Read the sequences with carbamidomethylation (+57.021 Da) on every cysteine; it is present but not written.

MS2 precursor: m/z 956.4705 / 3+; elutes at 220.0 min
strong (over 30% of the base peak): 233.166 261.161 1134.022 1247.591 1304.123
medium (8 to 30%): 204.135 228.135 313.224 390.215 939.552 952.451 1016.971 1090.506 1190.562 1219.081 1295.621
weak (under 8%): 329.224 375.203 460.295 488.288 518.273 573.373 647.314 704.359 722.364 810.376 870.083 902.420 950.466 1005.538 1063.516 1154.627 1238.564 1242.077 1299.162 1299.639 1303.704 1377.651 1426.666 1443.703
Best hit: LFIGGLSFETTEESLRNYYEQWGK [99%]
Modifications: none
Formula: C132H191N31O41
Mass error: +2.9 ppm
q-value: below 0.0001
Species: Mus musculus
Measured neutral mass: 2866.390 Da
Fragment annotation:
ion	m/z
y21²⁺	1247.59
a2	233.17
y18²⁺	1134.02
b2	261.16
y22²⁺	1304.12
y17²⁺	1090.51
y20²⁺	1219.08
y16²⁺	1016.97
y15²⁺	952.45
y3	390.22
int IGG	228.14
y19²⁺	1190.56
y22-NH3²⁺	1295.62
y2	204.14
y21-H2O²⁺	1238.56
y23²⁺	1377.65
b5	488.29
int FIGG	375.20
y4	518.27
y11	1443.70
y5	647.31
y6	810.38
y11²⁺	722.36
p-H2O³⁺	950.47
y11-NH3	1426.67
a5	460.30

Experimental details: Source species: Mus musculus. The study asks how the mRNA-binding protein CLUH organises mitochondrial metabolism in liver cells in response to nutrients. Label-free proteomics compared primary hepatocytes from liver-specific Cluh knockout mice and wild-type littermates, under basal glucose-rich medium and after 2 h of HBSS starvation. Sample details: material: primary hepatocytes; genotype: liver-specific Cluh knockout. Proteins were proteolysed with trypsin. Measured on Q Exactive (HCD).